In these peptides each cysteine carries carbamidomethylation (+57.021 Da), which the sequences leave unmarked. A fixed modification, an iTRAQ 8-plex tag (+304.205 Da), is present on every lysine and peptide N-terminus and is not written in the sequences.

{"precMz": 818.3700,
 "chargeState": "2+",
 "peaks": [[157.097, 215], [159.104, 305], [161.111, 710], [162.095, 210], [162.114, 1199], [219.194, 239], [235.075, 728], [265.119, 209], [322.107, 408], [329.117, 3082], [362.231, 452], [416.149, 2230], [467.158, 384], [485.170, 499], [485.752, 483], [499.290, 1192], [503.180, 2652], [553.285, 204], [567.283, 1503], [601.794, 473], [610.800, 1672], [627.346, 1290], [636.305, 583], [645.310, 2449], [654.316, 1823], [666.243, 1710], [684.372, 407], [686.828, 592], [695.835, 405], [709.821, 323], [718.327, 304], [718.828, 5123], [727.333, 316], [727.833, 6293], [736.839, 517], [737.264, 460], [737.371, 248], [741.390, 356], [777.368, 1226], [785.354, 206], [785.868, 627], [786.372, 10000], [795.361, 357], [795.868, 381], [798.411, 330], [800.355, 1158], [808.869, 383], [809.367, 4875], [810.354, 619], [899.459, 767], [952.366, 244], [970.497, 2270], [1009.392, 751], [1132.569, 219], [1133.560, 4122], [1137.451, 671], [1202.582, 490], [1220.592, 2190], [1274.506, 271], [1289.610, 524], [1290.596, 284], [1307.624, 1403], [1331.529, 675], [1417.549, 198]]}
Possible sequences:
- GHQGGGTAYSSM[Oxidation]Y (confidence 0.99)
Formula: C62[13C]7H102N19[15N]O24S
Monoisotopic mass: 1634.7302 Da
Matched intensity: 83%
Observed mass: 1634.725 Da
Residues whose order the peaks leave open: none
What each peak is: precursor-CH4SO++ (786.372); b12++ (727.833); b12-H2O++ (718.828); precursor-H2O++ (809.367); b9+ (1133.560); y2+ (329.117); y4+ (503.180); b11-H2O++ (645.310); b8+ (970.497); y3+ (416.149); b10+ (1220.592); b11++ (654.316); y5+ (666.243); b10++ (610.800); b9++ (567.283); b11+ (1307.624); b3+ (627.346); b2+ (499.290); b7+ (899.459); y10+ (1009.392); internal SM[Oxidation] (235.075); y11+ (1137.451); b11-H2O+ (1289.610); y4-H2O+ (485.170); b10-H2O+ (1202.582); b8++ (485.752); b10-H2O++ (601.794); b1+ (362.231); internal SSM[Oxidation] (322.107); b4+ (684.372); b5+ (741.390); b6+ (798.411); b11-NH3+ (1290.596); y12+ (1274.506); y9+ (952.366); y2-CH4SO+ (265.119)

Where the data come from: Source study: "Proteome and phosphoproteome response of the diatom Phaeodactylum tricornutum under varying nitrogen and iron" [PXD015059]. The sample is from Phaeodactylum tricornutum. The sample: material: cells. Digestion protease: trypsin. Which instrument? LTQ Orbitrap Velos.